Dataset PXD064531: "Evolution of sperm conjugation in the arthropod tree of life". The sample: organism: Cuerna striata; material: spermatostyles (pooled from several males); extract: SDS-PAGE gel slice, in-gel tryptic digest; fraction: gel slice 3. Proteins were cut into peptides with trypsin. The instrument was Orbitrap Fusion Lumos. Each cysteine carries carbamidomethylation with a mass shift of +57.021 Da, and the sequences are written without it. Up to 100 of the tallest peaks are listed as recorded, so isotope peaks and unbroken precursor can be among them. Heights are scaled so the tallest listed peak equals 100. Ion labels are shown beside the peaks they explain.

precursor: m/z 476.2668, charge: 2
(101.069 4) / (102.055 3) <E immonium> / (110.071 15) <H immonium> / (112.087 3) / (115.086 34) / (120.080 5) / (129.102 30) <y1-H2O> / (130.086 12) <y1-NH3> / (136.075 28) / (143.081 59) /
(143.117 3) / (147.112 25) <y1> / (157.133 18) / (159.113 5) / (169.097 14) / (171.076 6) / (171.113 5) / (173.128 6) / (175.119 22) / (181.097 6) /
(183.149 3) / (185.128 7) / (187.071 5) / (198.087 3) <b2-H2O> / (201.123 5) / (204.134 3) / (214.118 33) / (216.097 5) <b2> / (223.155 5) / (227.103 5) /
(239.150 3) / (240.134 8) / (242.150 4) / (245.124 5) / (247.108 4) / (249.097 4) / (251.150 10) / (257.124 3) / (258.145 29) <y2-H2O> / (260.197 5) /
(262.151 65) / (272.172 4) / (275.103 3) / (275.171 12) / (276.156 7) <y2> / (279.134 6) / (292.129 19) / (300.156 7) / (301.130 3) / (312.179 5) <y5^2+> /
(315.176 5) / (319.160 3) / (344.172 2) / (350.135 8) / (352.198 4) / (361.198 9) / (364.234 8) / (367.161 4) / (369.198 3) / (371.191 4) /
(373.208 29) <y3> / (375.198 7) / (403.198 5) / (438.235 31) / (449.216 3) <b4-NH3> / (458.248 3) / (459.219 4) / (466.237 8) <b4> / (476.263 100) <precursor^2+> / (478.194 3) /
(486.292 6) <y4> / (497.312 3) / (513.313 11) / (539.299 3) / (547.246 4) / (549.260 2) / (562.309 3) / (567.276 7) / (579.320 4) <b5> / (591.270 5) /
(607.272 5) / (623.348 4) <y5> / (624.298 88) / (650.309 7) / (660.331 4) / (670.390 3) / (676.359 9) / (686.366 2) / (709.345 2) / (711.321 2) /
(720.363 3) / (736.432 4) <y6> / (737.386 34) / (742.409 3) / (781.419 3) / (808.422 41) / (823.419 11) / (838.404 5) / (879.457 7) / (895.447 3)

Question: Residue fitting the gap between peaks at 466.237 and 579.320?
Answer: The separation is 113.083, consistent with leucine or isoleucine (L/I) at residue mass 113.084.

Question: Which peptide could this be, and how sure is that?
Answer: NTLHIPEK
Estimated probability: 99%